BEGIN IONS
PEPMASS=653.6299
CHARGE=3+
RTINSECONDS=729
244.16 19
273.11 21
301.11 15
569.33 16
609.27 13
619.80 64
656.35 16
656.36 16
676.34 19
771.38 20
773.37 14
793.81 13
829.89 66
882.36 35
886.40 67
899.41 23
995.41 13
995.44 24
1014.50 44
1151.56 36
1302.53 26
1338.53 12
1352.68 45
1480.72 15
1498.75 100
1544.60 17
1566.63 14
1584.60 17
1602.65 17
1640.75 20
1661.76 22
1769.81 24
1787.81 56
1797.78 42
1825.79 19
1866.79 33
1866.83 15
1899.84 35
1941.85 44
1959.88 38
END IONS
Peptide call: NE[Carbamidomethyl]C[Carbamidomethyl]FLSHKDDSPDLPK (confidence 0.65); [Carbamidomethyl]-NEC[Carbamidomethyl]FLSHKDDSPDLPK (confidence 0.20); something unlisted (confidence 0.15)
The peaks do not settle the modification site.
Protein: Albumin (ALB, P02769) | Neutral mass: 1957.868 Da
Peak assignments for the leading candidate: y2 (244.16) | y5 (569.33) | y6 (656.36) | y7 (771.38) | y8 (886.40) | y9 (1014.50) | y10 (1151.56) | y11(2+) (619.80) | y12(2+) (676.34) | y13 (1498.75) | y14(2+) (829.89) | b2 (301.11) | b13 (1602.65) | y13-H2O (1480.72) | y14-H2O (1640.75) | b13-H2O (1584.60) | a2 (273.11)

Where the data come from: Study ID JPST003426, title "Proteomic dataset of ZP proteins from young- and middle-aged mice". Species of origin: Mus musculus. Recorded for this sample: material: zona pellucida from MII oocytes. The protein sample was treated with trypsin for digestion.